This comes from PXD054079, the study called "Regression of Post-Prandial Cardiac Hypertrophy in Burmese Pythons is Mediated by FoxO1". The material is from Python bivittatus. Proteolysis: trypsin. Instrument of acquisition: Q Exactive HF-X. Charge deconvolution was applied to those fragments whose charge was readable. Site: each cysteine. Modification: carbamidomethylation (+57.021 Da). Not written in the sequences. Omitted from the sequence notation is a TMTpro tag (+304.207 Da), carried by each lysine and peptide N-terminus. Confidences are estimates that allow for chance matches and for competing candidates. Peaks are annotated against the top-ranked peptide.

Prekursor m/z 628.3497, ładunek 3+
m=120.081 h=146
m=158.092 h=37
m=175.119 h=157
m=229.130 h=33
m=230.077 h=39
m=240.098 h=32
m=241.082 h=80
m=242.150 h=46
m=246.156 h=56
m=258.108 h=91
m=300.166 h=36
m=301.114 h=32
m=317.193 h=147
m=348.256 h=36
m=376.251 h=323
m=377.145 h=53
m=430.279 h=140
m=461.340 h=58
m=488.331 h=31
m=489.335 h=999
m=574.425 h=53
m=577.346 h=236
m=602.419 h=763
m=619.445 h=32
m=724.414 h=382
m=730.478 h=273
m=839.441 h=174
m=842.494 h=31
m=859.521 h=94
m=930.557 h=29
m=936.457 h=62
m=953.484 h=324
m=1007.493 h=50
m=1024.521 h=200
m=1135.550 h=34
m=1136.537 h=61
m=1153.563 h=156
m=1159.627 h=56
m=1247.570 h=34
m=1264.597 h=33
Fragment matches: b(2) 489.34, b(3) 602.42, y(6) 724.41, y(8) 953.48, b(1) 376.25, b(4) 730.48, y(5) 577.35, y(9) 1024.52, y(7) 839.44, y(1) 175.12, y(10) 1153.56, y(3) 317.19, Imm-F 120.08, y(4) 430.28, b(5) 859.52, QE internal 258.11, y(8)-17 936.46, y(10)-17 1136.54, a(2) 461.34, y(2) 246.16, b(8) 1159.63, a(3) 574.43, NDF internal 377.15, y(9)-17 1007.49, LQ internal 242.15, ND internal 230.08, y(1)-17 158.09, a(1) 348.26, y(3)-17 300.17, y(10)-18 1135.55, y(2)-17 229.13, y(11)-17 1264.60, AND internal 301.11, QE-18 internal 240.10, b(5)-17 842.49, b(6) 930.56
Suggested sequence: ALLQEANDFFIAAR (0.99)
PTMs: only the fixed ones | Share of listed intensity explained: 97% | Measured neutral mass: 1882.027 Da